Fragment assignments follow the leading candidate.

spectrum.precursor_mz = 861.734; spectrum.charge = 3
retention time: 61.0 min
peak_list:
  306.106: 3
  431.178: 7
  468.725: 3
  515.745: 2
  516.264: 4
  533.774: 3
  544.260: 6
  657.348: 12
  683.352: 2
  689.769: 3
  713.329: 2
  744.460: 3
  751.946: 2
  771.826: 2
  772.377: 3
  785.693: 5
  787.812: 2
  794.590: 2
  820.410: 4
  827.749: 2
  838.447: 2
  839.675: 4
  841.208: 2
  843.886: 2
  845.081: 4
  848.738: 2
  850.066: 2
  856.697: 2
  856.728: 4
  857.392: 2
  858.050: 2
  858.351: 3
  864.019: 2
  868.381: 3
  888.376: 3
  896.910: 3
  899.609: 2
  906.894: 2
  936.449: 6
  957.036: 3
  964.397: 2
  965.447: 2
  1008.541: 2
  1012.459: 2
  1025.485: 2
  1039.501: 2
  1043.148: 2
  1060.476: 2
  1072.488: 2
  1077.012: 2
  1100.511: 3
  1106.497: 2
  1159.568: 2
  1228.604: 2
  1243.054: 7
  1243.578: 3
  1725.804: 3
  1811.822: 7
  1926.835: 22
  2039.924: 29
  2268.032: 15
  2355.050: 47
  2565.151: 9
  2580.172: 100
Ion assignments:
936.449,y8
468.725,y8^2
713.329,y12^2
1811.822,y15
1926.835,y16
2039.924,y17
1077.012,y18^2
2268.032,y19
2355.050,y20
785.693,y20^3
431.178,b4
544.260,b5
657.348,b6
772.377,b7
1012.459,b9-NH3
516.264,a5
Proposed sequence: VESDLLDQEEM(ox)VDKPDIGSYER, probability 0.90
Elemental formula: C108H171N27O44S; Precursor neutral mass: 2582.180 Da

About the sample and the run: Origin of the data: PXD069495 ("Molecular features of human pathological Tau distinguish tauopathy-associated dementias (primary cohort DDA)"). Taxon: Homo sapiens. Pathological Tau was isolated from post-mortem brains of people with different tauopathies (Alzheimer disease, familial AD, chronic traumatic encephalopathy, corticobasal degeneration, Pick's disease, progressive supranuclear palsy, dementia with Lewy bodies) and healthy controls to map disease-specific post-translational modifications. This subset holds data-dependent acquisition runs of sarkosyl-insoluble Tau fractions from Alzheimer disease and chronic traumatic encephalopathy cases. Sample conditions: material: cerebral cortex; clinical group: chronic traumatic encephalopathy; extract: sarkosyl-insoluble fraction. The proteins underwent trypsin digestion. Acquisition was done on timsTOF Pro.